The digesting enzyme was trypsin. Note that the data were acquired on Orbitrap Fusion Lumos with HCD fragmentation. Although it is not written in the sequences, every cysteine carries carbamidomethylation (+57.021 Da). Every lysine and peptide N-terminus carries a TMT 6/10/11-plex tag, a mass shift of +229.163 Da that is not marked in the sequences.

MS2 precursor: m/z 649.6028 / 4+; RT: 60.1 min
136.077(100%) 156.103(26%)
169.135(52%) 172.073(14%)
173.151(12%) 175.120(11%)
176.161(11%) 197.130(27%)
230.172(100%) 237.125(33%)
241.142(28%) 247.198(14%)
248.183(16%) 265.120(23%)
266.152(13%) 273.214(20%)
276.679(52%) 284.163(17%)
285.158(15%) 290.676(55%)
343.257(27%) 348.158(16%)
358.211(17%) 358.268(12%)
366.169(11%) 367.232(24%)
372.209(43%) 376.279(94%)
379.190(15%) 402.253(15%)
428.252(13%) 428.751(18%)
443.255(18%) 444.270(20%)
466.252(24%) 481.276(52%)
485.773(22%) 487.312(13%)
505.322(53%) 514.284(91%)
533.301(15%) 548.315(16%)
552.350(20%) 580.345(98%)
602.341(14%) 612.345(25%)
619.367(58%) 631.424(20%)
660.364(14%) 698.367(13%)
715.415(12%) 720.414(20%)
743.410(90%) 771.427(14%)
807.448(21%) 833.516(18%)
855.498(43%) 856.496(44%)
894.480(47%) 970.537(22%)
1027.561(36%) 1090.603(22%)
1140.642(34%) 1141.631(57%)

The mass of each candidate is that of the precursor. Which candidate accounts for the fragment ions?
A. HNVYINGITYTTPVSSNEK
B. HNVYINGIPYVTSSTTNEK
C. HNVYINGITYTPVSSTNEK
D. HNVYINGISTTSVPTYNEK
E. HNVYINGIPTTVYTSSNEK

C: HNVYINGITYTPVSSTNEK. The counts of b and y ions that match are 18 for A, 18 for B, 21 for C, 17 for D and 18 for E.

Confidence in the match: near certain, 99%
Ion assignments:
376.279,y1
505.322,y2
619.367,y3
720.414,y4
807.448,y5
894.480,y6
1090.603,y8
367.232,b1
481.276,b2
241.142,b2 2+
580.345,b3
290.676,b3 2+
743.410,b4
372.209,b4 2+
856.496,b5
428.751,b5 2+
970.537,b6
485.773,b6 2+
1027.561,b7
514.284,b7 2+
1140.642,b8
358.268,y1-H2O
487.312,y2-H2O
602.341,y3-NH3
612.345,b9-H2O 2+
552.350,a3
715.415,a4
169.135,int PV-CO
172.073,int NG
197.130,int PV
237.125,int TY-CO
265.120,int TY
266.152,int PVS-H2O
284.163,int PVS
285.158,int ING
348.158,int TYT-H2O
366.169,int TYT
136.077,Imm-Y
230.172,intact tag